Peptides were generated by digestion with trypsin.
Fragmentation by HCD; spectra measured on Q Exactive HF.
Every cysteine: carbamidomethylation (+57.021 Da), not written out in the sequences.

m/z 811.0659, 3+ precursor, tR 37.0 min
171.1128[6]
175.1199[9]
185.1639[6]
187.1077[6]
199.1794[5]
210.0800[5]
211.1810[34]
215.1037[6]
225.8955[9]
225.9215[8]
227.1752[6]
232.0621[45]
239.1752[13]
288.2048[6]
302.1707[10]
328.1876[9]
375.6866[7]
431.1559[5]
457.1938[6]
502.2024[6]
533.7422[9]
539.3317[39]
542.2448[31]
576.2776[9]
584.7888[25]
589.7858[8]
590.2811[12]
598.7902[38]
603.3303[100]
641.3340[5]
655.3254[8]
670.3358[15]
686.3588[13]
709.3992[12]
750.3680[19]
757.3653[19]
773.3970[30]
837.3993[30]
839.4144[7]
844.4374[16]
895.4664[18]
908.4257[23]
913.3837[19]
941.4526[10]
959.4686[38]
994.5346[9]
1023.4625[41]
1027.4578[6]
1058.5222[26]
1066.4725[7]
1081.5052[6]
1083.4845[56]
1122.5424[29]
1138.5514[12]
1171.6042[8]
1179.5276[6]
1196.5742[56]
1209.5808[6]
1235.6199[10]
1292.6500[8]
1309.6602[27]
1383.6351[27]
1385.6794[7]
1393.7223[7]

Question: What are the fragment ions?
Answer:
171.1128,b2
175.1199,y1
187.1077,internal VD-CO
199.1794,internal II-CO
215.1037,internal VD
227.1752,internal II
288.2048,y2
302.1707,y5++
328.1876,internal IVD
375.6866,y6++
533.7422,b10-NH3++
539.3317,y5-CH4SO
542.2448,b10++
589.7858,b11-H2O++
590.2811,b11-NH3++
598.7902,b11++
603.3303,y5
655.3254,b12++
670.3358,b6
750.3680,y6
757.3653,b7
773.3970,y7-CH4SO
837.3993,y7
844.4374,y8-CH4SO
908.4257,y8
941.4526,y17-NH3++
959.4686,y9-CH4SO
1023.4625,y9
1066.4725,b10-NH3
1083.4845,b10
1122.5424,y10
1196.5742,b11
1235.6199,y11
1292.6500,b12-NH3
1309.6602,b12

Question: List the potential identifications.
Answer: GITNFHSPNDIIVDASM(ox)PAM(ox)IR
Probability: 99%
Competing matches: none found

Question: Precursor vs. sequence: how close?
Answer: Computed m/z 811.0630, giving +3.6 ppm error.

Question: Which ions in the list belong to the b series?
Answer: b2, b6, b7, b10, b11 and b12.